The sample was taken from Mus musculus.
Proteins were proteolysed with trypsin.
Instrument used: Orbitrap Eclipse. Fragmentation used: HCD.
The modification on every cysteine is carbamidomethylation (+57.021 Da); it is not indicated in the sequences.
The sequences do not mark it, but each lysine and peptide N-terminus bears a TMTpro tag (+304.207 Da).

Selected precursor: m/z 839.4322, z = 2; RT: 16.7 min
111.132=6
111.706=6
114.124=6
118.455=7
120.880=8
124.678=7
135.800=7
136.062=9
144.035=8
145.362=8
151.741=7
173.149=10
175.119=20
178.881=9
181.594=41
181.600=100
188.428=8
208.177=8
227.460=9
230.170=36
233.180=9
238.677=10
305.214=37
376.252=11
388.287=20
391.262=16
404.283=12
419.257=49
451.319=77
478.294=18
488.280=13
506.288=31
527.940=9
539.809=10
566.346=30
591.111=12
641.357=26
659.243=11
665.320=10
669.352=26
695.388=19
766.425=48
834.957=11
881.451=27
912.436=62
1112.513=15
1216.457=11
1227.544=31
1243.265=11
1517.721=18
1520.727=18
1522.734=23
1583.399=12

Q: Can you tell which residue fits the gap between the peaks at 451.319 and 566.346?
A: The gap amounts to 115.027; the matching residue is aspartate (D) at residue mass 115.027.

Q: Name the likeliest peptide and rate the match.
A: NSYQDAEDK (very strong)

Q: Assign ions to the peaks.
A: tag ion at 305.21 | a1 at 391.26 | b1 at 419.26 | y1 at 451.32 | a2 at 478.29 | b2-H2O at 488.28 | b2 at 506.29 | y2 at 566.35 | a3 at 641.36 | b3 at 669.35 | y3 at 695.39 | y4 at 766.43 | y5 at 881.45 | b5 at 912.44 | b7 at 1112.51 | b8 at 1227.54